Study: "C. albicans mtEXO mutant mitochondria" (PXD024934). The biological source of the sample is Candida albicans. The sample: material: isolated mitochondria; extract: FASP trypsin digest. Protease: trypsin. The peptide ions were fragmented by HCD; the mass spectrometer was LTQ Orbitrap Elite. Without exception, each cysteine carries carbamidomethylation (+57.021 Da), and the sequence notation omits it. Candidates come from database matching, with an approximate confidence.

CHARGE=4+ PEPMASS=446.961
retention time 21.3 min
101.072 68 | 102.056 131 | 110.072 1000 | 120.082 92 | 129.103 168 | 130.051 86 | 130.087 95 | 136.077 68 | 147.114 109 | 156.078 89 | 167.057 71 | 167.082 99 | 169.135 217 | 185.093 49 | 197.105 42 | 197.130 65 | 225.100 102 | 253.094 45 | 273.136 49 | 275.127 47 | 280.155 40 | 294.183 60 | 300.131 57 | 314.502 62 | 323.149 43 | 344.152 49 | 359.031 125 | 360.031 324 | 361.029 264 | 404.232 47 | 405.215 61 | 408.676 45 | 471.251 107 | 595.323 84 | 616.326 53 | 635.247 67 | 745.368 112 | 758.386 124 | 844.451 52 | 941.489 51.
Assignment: [Acetyl]-STDHHSHPVEGHQFK - 99%
PTMs: acetylation on the N-terminus; Chemical formula: C77H109N25O25; Matched intensity: 64%; Bond coverage: 7 of 14; Protein: calcium/calmodulin-dependent protein kinase (CMK2, Q59XV1); Position in protein: 2-16
Assigned peaks:
ion	m/z
immonium Q	101.072
a1	102.056
immonium H	110.072
immonium F	120.082
y1-H2O	129.103
b1	130.051
y1-NH3	130.087
y1	147.114
int PV-CO	169.135
int HS-CO	197.105
int PV	197.130
int HS	225.100
int DH	253.094
int HH	275.127
y4 2+	280.155
y2	294.183
y8 3+	314.502
int GHQ	323.149
y3-H2O	404.232
y3-NH3	405.215
y8 2+	471.251
y5	616.326
y6	745.368
y8	941.489